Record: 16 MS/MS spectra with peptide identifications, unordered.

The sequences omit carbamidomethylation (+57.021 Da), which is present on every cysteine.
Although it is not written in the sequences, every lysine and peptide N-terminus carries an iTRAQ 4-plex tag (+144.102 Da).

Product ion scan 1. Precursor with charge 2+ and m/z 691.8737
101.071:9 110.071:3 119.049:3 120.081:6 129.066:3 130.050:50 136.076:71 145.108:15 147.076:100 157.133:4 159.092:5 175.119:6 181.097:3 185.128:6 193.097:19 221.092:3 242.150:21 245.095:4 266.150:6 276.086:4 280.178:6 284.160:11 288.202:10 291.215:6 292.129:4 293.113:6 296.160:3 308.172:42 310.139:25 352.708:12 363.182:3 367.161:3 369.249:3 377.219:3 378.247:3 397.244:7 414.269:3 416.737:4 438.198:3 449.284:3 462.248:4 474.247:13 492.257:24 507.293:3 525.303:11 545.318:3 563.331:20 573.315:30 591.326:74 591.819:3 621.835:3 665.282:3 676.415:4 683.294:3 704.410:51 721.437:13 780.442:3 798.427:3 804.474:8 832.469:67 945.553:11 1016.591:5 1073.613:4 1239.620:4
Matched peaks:
m/z 147.076: y1
m/z 310.139: y2
m/z 367.161: y3
m/z 438.198: y4
m/z 308.172: b1
m/z 492.257: b3
m/z 591.326: b4
m/z 704.410: b5
m/z 832.469: b6
m/z 945.553: b7
m/z 1016.591: b8
m/z 1073.613: b9
m/z 129.066: y1-H2O
m/z 130.050: y1-NH3
m/z 292.129: y2-H2O
m/z 293.113: y2-NH3
m/z 474.247: b3-H2O
m/z 573.315: b4-H2O
m/z 280.178: a1
m/z 563.331: a4
m/z 676.415: a5
m/z 804.474: a6
m/z 157.133: internal-LA-CO
m/z 185.128: internal-LA
m/z 193.097: internal-GY-CO
m/z 221.092: internal-GY
m/z 242.150: internal-LQ
m/z 266.150: internal-PSV-H2O
m/z 284.160: internal-PSV
m/z 397.244: internal-PSVL
m/z 525.303: internal-PSVLQ
m/z 101.071: immonium Q
m/z 136.076: immonium Y
m/z 145.108: intact tag
Rank 1: YPSVLQLAGYQ
Confidence: very high
Theoretical neutral mass: 1381.7364 Da; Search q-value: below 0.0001; Neutral mass: 1381.733 Da; Order taken from the database: P2-S3

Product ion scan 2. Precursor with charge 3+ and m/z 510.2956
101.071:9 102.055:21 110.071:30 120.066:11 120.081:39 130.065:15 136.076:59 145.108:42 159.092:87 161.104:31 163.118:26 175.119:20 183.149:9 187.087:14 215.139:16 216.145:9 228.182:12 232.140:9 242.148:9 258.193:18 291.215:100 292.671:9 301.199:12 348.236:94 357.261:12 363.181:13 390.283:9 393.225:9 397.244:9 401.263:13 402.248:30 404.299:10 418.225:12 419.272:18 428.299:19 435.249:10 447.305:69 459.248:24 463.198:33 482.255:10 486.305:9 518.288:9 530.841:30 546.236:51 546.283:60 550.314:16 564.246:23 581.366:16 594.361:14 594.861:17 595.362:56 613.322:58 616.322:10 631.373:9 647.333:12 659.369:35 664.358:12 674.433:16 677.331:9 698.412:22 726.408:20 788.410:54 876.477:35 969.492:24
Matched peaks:
m/z 291.215: y1
m/z 348.236: y2
m/z 447.305: y3
m/z 674.433: y6
m/z 216.145: b1
m/z 459.248: b3
m/z 613.322: b5
m/z 726.408: b6
m/z 969.492: b9
m/z 698.412: a6
m/z 102.055: immonium E
m/z 159.092: immonium W
m/z 145.108: intact tag
Rank 1: AWGPGLEGGIVGK
Confidence: very high
Theoretical neutral mass: 1527.8653 Da; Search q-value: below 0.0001; Neutral mass: 1527.865 Da; Order taken from the database: W2-G3, P4-G5

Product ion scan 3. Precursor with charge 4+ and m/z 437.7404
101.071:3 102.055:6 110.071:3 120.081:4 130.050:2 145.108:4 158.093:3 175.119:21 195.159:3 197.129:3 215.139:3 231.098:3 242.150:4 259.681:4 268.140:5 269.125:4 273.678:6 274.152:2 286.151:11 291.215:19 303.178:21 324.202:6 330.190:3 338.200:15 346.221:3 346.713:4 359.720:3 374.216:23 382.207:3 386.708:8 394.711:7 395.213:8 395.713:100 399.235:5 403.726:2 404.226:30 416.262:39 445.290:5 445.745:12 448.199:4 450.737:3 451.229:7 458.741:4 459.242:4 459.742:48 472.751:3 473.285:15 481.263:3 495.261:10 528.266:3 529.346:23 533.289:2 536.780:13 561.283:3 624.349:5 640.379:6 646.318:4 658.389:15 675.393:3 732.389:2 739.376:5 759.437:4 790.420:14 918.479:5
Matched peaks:
m/z 175.119: y1
m/z 303.178: y2
m/z 416.262: y3
m/z 529.346: y4
m/z 658.389: y5
m/z 759.437: y6
m/z 273.678: b2(2+)
m/z 675.393: b3
m/z 338.200: b3(2+)
m/z 790.420: b4
m/z 395.713: b4(2+)
m/z 918.479: b5
m/z 459.742: b5(2+)
m/z 495.261: b6(2+)
m/z 158.093: y1-NH3
m/z 286.151: y2-NH3
m/z 399.235: y3-NH3
m/z 640.379: y5-H2O
m/z 386.708: b4-H2O(2+)
m/z 450.737: b5-H2O(2+)
m/z 451.229: b5-NH3(2+)
m/z 536.780: b7-H2O(2+)
m/z 231.098: internal-TE
m/z 242.150: internal-LQ
m/z 101.071: immonium Q
m/z 102.055: immonium E
m/z 145.108: intact tag
Rank 1: KEEDQATEILQR
Confidence: very high
Theoretical neutral mass: 1746.9356 Da; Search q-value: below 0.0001; Neutral mass: 1746.932 Da; Order taken from the database: K1-E2

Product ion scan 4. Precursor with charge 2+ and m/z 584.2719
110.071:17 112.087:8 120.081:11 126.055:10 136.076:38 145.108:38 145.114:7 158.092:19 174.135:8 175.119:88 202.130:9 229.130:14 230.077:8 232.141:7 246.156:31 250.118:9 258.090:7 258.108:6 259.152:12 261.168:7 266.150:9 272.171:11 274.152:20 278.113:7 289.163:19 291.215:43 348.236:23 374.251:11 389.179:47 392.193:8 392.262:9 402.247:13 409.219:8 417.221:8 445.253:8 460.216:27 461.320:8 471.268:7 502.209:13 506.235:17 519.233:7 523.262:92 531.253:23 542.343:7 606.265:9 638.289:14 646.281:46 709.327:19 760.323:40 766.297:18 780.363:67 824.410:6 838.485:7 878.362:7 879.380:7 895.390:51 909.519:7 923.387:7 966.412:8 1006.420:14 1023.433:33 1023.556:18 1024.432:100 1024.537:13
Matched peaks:
m/z 175.119: y1
m/z 519.233: y4
m/z 606.265: y5
m/z 766.297: y6
m/z 879.380: y7
m/z 966.412: y8
m/z 202.130: b1
m/z 289.163: b2
m/z 402.247: b3
m/z 158.092: y1-NH3
m/z 502.209: y4-NH3
m/z 174.135: a1
m/z 261.168: a2
m/z 374.251: a3
m/z 112.087: immonium R-NH3
m/z 145.108: intact tag
Rank 1: GSICSPCSR
Confidence: very high
Theoretical neutral mass: 1166.5294 Da; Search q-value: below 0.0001; Neutral mass: 1166.529 Da; Order taken from the database: P6-S8

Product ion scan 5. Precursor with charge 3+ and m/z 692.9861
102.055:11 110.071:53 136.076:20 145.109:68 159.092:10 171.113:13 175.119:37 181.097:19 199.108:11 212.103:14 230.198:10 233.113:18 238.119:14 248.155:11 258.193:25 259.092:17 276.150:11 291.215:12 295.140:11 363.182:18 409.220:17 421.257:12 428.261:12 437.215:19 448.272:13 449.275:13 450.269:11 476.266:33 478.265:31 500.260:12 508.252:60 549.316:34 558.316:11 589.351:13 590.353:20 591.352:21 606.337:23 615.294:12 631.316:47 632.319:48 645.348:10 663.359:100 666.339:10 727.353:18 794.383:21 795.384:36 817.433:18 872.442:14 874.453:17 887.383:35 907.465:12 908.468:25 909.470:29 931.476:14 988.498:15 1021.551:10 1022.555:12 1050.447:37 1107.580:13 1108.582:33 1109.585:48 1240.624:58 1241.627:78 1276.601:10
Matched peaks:
m/z 175.119: y1
m/z 727.353: y6
m/z 887.383: y7
m/z 1050.447: y8
m/z 258.193: b1
m/z 558.316: b3
m/z 645.348: b4
m/z 872.442: b7-H2O
m/z 230.198: a1
m/z 110.071: immonium H
m/z 136.076: immonium Y
m/z 159.092: immonium W
m/z 145.109: intact tag
Rank 1: IWNSTSGHYCGYFGQR
Confidence: high
Theoretical neutral mass: 2075.9394 Da; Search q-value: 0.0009; Neutral mass: 2075.936 Da; Order taken from the database: W2-N3, T5-H8, G11-Q15

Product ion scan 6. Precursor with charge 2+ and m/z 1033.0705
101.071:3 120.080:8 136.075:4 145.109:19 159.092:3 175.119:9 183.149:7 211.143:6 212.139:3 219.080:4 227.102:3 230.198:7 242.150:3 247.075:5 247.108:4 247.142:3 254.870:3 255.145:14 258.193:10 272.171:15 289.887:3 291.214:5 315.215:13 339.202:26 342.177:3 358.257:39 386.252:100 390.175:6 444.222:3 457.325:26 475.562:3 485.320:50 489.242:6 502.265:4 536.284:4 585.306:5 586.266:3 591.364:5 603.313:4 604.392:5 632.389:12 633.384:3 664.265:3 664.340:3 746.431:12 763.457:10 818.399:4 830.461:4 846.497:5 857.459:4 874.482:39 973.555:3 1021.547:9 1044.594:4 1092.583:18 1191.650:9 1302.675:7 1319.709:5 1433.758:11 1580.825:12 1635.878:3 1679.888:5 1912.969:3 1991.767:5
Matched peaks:
m/z 175.119: y1
m/z 272.171: y2
m/z 536.284: y4
m/z 664.340: y5
m/z 1021.547: y8
m/z 1092.583: y9
m/z 1319.709: y11
m/z 1433.758: y12
m/z 1580.825: y13
m/z 1679.888: y14
m/z 258.193: b1
m/z 315.215: b2
m/z 386.252: b3
m/z 485.320: b4
m/z 632.389: b5
m/z 746.431: b6
m/z 874.482: b7
m/z 973.555: b8
m/z 1044.594: b9
m/z 255.145: y2-NH3
m/z 1302.675: y11-NH3
m/z 857.459: b7-NH3
m/z 230.198: a1
m/z 358.257: a3
m/z 457.325: a4
m/z 604.392: a5
m/z 846.497: a7
m/z 183.149: internal-PL-CO
m/z 211.143: internal-PL
m/z 242.150: internal-LQ
m/z 247.142: internal-VF
m/z 339.202: internal-PLQ
m/z 342.177: internal-NQV
m/z 390.175: internal-FNQ
m/z 489.242: internal-VFNQ
m/z 502.265: internal-PLQY
m/z 603.313: internal-PLQYT
m/z 101.071: immonium Q
m/z 120.080: immonium F
m/z 136.075: immonium Y
m/z 145.109: intact tag
Rank 1: LGAVFNQVAFPLQYTPR
Confidence: very high
Theoretical neutral mass: 2064.1278 Da; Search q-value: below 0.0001; Neutral mass: 2064.126 Da; Order taken from the database: F10-L12, Y14-T15

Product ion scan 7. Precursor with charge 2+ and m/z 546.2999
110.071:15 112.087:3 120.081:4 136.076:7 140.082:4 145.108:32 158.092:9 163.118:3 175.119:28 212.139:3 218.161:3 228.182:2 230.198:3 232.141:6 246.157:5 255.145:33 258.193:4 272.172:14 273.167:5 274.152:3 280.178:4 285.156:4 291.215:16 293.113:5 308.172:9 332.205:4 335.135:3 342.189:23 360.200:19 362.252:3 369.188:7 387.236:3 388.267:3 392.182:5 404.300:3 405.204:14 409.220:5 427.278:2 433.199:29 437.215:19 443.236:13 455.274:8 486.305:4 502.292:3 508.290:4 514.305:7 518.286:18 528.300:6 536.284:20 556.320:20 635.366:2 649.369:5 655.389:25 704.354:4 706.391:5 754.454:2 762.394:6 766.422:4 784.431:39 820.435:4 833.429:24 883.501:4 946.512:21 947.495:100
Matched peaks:
m/z 175.119: y1
m/z 272.172: y2
m/z 443.236: y4
m/z 556.320: y5
m/z 655.389: y6
m/z 784.431: y7
m/z 308.172: b1
m/z 437.215: b2
m/z 536.284: b3
m/z 649.369: b4
m/z 706.391: b5
m/z 820.435: b6
m/z 158.092: y1-NH3
m/z 255.145: y2-NH3
m/z 369.188: y3-NH3
m/z 766.422: y7-H2O
m/z 280.178: a1
m/z 409.220: a2
m/z 508.290: a3
m/z 285.156: internal-LGN
m/z 112.087: immonium R-NH3
m/z 136.076: immonium Y
m/z 145.108: intact tag
Rank 1: YEVLGNPR
Confidence: very high
Theoretical neutral mass: 1090.5893 Da; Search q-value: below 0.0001; Neutral mass: 1090.585 Da; Order taken from the database: none

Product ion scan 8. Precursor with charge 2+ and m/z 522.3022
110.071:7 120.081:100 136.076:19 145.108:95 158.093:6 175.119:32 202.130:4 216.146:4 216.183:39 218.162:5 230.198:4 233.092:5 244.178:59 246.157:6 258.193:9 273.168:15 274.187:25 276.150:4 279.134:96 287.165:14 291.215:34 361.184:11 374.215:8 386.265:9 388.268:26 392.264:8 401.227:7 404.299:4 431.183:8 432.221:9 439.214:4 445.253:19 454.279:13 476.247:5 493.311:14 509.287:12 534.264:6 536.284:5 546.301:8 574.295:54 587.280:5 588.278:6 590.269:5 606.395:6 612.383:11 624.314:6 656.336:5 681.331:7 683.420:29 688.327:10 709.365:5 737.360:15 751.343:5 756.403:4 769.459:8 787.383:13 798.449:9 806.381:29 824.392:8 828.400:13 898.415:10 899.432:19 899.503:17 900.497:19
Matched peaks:
m/z 175.119: y1
m/z 612.383: y5
m/z 683.420: y6
m/z 798.449: y7
m/z 246.157: b1
m/z 361.184: b2
m/z 432.221: b3
m/z 756.403: b6
m/z 158.093: y1-NH3
m/z 218.162: a1
m/z 145.108: intact tag
Rank 1: TDAPLNIR
Confidence: high
Theoretical neutral mass: 1042.5893 Da; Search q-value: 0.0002; Neutral mass: 1042.590 Da; Order taken from the database: P4-N6

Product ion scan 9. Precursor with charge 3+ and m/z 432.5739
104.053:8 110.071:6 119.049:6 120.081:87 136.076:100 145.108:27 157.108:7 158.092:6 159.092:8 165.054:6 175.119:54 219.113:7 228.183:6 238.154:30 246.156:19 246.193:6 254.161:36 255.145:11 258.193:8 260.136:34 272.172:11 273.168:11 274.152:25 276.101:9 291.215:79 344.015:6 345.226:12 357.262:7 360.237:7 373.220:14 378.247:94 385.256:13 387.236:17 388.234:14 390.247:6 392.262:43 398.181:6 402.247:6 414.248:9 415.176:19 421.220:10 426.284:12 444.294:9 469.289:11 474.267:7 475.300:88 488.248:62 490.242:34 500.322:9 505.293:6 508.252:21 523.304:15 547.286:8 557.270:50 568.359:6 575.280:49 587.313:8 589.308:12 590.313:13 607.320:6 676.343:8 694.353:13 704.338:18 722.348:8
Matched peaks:
m/z 291.215: y1
m/z 378.247: y2
m/z 475.300: y3
m/z 238.154: y3(2+)
m/z 260.136: b1
m/z 373.220: b2
m/z 488.248: b3
m/z 575.280: b4
m/z 722.348: b5
m/z 360.237: y2-H2O
m/z 557.270: b4-H2O
m/z 704.338: b5-H2O
m/z 345.226: a2
m/z 547.286: a4
m/z 694.353: a5
m/z 120.081: immonium F
m/z 145.108: intact tag
Rank 1: DIDSFVPSK
Confidence: very high
Theoretical neutral mass: 1294.7013 Da; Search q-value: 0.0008; Neutral mass: 1294.700 Da; Order taken from the database: none

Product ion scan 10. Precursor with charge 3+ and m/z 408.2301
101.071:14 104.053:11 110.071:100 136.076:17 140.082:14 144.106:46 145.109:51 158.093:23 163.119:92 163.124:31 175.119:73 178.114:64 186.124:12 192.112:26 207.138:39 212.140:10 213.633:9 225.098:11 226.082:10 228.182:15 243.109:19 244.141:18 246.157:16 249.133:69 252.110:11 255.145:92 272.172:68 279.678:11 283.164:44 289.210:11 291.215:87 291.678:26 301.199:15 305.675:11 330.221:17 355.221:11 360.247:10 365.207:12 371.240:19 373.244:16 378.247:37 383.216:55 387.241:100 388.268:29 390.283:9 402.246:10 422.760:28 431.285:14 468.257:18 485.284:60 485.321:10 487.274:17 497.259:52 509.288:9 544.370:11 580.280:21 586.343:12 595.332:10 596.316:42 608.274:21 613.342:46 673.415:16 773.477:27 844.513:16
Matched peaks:
m/z 175.119: y1
m/z 272.172: y2
m/z 371.240: y3
m/z 186.124: y3(2+)
m/z 485.284: y4
m/z 613.342: y5
m/z 246.157: b1
m/z 383.216: b2
m/z 192.112: b2(2+)
m/z 497.259: b3
m/z 249.133: b3(2+)
m/z 305.675: b4(2+)
m/z 158.093: y1-NH3
m/z 255.145: y2-NH3
m/z 468.257: y4-NH3
m/z 596.316: y5-NH3
m/z 365.207: b2-H2O
m/z 355.221: a2
m/z 243.109: internal-QN
m/z 252.110: internal-HN
m/z 101.071: immonium Q
m/z 110.071: immonium H
m/z 145.109: intact tag
Rank 1: THNIQNVPR
Confidence: very high
Theoretical neutral mass: 1221.6700 Da; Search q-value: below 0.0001; Neutral mass: 1221.668 Da; Order taken from the database: none

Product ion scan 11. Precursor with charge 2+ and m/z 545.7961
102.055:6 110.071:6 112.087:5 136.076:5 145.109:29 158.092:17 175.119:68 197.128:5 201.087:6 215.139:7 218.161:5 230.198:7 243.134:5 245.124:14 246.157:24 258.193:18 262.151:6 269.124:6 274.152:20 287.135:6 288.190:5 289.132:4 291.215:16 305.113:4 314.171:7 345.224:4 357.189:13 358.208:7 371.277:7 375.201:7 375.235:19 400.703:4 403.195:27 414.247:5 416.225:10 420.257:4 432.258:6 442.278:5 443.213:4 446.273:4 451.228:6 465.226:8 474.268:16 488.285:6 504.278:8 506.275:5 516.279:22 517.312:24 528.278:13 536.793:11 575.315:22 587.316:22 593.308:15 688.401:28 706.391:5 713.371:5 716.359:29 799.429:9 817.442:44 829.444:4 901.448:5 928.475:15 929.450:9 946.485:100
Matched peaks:
m/z 175.119: y1
m/z 262.151: y2
m/z 375.235: y3
m/z 504.278: y4
m/z 575.315: y5
m/z 688.401: y6
m/z 817.442: y7
m/z 274.152: b1
m/z 403.195: b2
m/z 516.279: b3
m/z 587.316: b4
m/z 716.359: b5
m/z 829.444: b6
m/z 158.092: y1-NH3
m/z 245.124: y2-NH3
m/z 358.208: y3-NH3
m/z 799.429: y7-H2O
m/z 246.157: a1
m/z 375.201: a2
m/z 488.285: a3
m/z 536.793: precursor-H2O(2+)
m/z 201.087: internal-AE
m/z 215.139: internal-EL-CO
m/z 243.134: internal-EL
m/z 314.171: internal-ELA
m/z 443.213: internal-ELAE
m/z 102.055: immonium E
m/z 112.087: immonium R-NH3
m/z 145.109: intact tag
Rank 1: EELAELSR
Confidence: very high
Theoretical neutral mass: 1089.5788 Da; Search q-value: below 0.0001; Neutral mass: 1089.578 Da; Order taken from the database: none

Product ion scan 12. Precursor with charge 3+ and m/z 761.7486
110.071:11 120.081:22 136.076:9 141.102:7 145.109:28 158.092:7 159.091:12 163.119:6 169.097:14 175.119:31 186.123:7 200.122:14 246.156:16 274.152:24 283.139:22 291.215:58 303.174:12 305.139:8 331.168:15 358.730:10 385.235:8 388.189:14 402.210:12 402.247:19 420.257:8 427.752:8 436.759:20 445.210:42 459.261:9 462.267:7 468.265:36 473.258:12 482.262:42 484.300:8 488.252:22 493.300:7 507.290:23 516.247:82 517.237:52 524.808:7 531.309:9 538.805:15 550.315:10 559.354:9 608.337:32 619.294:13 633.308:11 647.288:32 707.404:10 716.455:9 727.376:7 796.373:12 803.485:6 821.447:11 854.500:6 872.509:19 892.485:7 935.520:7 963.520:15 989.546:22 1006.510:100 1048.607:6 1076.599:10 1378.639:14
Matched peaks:
m/z 291.215: y1
m/z 420.257: y2
m/z 507.290: y3
m/z 608.337: y4
m/z 707.404: y5
m/z 821.447: y6
m/z 892.485: y7
m/z 989.546: y8
m/z 716.455: b4
m/z 358.730: b4(2+)
m/z 803.485: b5
m/z 402.247: b5(2+)
m/z 963.520: b6
m/z 482.262: b6(2+)
m/z 1076.599: b7
m/z 538.805: b7(2+)
m/z 473.258: b6-H2O(2+)
m/z 935.520: a6
m/z 1048.607: a7
m/z 283.139: internal-PAN
m/z 120.081: immonium F
m/z 145.109: intact tag
Rank 1: KLGESCIFAPANVTSEK
Confidence: very high
Theoretical neutral mass: 2282.2306 Da; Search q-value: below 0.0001; Neutral mass: 2282.224 Da; Order taken from the database: K1-E4, F8-A9

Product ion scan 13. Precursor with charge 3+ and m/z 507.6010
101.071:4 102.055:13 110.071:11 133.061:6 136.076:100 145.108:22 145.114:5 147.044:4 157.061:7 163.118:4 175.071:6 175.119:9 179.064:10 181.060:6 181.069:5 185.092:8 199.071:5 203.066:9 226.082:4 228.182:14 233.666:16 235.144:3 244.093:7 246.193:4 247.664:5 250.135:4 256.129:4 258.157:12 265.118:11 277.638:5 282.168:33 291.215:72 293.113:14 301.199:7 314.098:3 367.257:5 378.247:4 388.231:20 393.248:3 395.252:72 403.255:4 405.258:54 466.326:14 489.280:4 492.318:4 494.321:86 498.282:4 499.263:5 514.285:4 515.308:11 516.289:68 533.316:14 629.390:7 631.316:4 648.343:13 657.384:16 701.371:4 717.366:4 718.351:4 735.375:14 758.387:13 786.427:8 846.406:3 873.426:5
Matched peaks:
m/z 291.215: y1
m/z 405.258: y2
m/z 533.316: y3
m/z 648.343: y4
m/z 735.375: y5
m/z 282.168: b1
m/z 395.252: b2
m/z 494.321: b3
m/z 247.664: b3(2+)
m/z 657.384: b4
m/z 786.427: b5
m/z 388.231: y2-NH3
m/z 515.308: y3-H2O
m/z 516.289: y3-NH3
m/z 631.316: y4-NH3
m/z 717.366: y5-H2O
m/z 718.351: y5-NH3
m/z 846.406: y6-H2O
m/z 367.257: a2
m/z 466.326: a3
m/z 629.390: a4
m/z 175.071: internal-SD-CO
m/z 203.066: internal-SD
m/z 244.093: internal-DQ
m/z 265.118: internal-YE-CO
m/z 293.113: internal-YE
m/z 101.071: immonium Q
m/z 102.055: immonium E
m/z 110.071: immonium H
m/z 136.076: immonium Y
m/z 145.108: intact tag
Rank 1: HLVYESDQNK
Confidence: very high
Theoretical neutral mass: 1519.7874 Da; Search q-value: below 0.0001; Neutral mass: 1519.781 Da; Order taken from the database: none

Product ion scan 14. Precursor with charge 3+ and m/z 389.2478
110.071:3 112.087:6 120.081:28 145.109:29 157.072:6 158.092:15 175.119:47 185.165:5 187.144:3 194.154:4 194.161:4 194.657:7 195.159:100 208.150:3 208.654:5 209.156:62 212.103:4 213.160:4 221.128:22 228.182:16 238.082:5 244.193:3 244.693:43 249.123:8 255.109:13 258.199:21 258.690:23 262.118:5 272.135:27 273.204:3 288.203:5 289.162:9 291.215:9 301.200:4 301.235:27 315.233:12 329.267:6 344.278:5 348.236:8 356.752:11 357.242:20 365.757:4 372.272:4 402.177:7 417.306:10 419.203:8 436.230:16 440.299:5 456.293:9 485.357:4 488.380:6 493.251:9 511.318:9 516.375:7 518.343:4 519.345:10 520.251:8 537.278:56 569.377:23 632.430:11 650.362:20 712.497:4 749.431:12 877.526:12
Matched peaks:
m/z 175.119: y1
m/z 289.162: y2
m/z 436.230: y3
m/z 537.278: y4
m/z 650.362: y5
m/z 749.431: y6
m/z 417.306: b1
m/z 209.156: b1(2+)
m/z 516.375: b2
m/z 258.690: b2(2+)
m/z 315.233: b3(2+)
m/z 365.757: b4(2+)
m/z 158.092: y1-NH3
m/z 272.135: y2-NH3
m/z 419.203: y3-NH3
m/z 520.251: y4-NH3
m/z 712.497: b4-H2O
m/z 356.752: b4-H2O(2+)
m/z 357.242: b4-NH3(2+)
m/z 488.380: a2
m/z 185.165: internal-VI-CO
m/z 213.160: internal-VI
m/z 221.128: internal-TF-CO
m/z 249.123: internal-TF
m/z 262.118: internal-FN
m/z 112.087: immonium R-NH3
m/z 120.081: immonium F
m/z 145.109: intact tag
Rank 1: KVITFNR
Confidence: very high
Theoretical neutral mass: 1164.7223 Da; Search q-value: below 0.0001; Neutral mass: 1164.722 Da; Order taken from the database: none

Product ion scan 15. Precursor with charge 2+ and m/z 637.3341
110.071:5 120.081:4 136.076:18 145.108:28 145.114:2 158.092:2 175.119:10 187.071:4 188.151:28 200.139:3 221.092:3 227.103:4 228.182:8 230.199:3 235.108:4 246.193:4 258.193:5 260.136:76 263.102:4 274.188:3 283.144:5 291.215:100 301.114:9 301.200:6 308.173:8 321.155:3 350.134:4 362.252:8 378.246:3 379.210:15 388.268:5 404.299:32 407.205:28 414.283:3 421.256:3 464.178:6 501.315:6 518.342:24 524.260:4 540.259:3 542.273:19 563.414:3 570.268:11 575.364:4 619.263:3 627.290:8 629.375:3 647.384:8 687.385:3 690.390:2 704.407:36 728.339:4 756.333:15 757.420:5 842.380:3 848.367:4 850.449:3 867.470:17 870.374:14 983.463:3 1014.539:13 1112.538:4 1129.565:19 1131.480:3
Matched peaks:
m/z 291.215: y1
m/z 404.299: y2
m/z 518.342: y3
m/z 647.384: y4
m/z 704.407: y5
m/z 867.470: y6
m/z 1014.539: y7
m/z 260.136: b1
m/z 407.205: b2
m/z 570.268: b3
m/z 627.290: b4
m/z 756.333: b5
m/z 870.374: b6
m/z 983.463: b7
m/z 274.188: y1-NH3
m/z 501.315: y3-NH3
m/z 629.375: y4-H2O
m/z 687.385: y5-NH3
m/z 850.449: y6-NH3
m/z 379.210: a2
m/z 542.273: a3
m/z 728.339: a5
m/z 842.380: a6
m/z 187.071: internal-GE
m/z 221.092: internal-YG
m/z 301.114: internal-GEN
m/z 350.134: internal-YGE
m/z 464.178: internal-YGEN
m/z 120.081: immonium F
m/z 136.076: immonium Y
m/z 145.108: intact tag
Rank 1: DFYGENIK
Confidence: very high
Theoretical neutral mass: 1272.6594 Da; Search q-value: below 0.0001; Neutral mass: 1272.654 Da; Order taken from the database: none

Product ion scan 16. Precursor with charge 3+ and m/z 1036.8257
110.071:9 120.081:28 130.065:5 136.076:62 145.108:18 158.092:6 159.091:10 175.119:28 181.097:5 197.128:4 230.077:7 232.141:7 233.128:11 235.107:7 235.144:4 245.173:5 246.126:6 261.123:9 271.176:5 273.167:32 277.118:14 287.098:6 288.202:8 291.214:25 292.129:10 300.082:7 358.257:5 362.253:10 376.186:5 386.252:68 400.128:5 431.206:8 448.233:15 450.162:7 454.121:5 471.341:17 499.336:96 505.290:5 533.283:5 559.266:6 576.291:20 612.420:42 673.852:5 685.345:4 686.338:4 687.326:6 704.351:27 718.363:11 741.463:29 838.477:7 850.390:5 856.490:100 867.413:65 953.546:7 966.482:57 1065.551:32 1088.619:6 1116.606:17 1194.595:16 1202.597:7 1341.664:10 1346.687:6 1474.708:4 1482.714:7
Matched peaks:
m/z 175.119: y1
m/z 288.202: y2
m/z 448.233: y3
m/z 576.291: y4
m/z 704.351: y5
m/z 867.413: y6
m/z 966.482: y7
m/z 1065.551: y8
m/z 533.283: y8(2+)
m/z 1194.595: y9
m/z 1341.664: y10
m/z 273.167: b1
m/z 386.252: b2
m/z 499.336: b3
m/z 612.420: b4
m/z 741.463: b5
m/z 856.490: b6
m/z 953.546: b7
m/z 1116.606: b8
m/z 158.092: y1-NH3
m/z 271.176: y2-NH3
m/z 431.206: y3-NH3
m/z 559.266: y4-NH3
m/z 687.326: y5-NH3
m/z 850.390: y6-NH3
m/z 838.477: b6-H2O
m/z 245.173: a1
m/z 358.257: a2
m/z 471.341: a3
m/z 230.077: internal-ND
m/z 233.128: internal-PY-CO
m/z 261.123: internal-PY
m/z 277.118: internal-FE
m/z 287.098: internal-GND
m/z 292.129: internal-YQ
m/z 376.186: internal-FEV
m/z 450.162: internal-YGND
m/z 120.081: immonium F
m/z 136.076: immonium Y
m/z 145.108: intact tag
Rank 1: QLIIEDPYYGNDSDFEVVYQQCLR
Confidence: very high
Theoretical neutral mass: 3107.4668 Da; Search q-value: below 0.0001; Neutral mass: 3107.455 Da; Order taken from the database: Y9-D14

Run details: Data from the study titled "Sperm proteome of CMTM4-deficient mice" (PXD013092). The sample is from Mus musculus. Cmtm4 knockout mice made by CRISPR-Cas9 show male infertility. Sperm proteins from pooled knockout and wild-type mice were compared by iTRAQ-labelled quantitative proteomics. Sample conditions: material: sperm; itraq mix: Cmtm4 knockout and wild type. The peptides come from proteins digested with trypsin. Instrument: Q Exactive.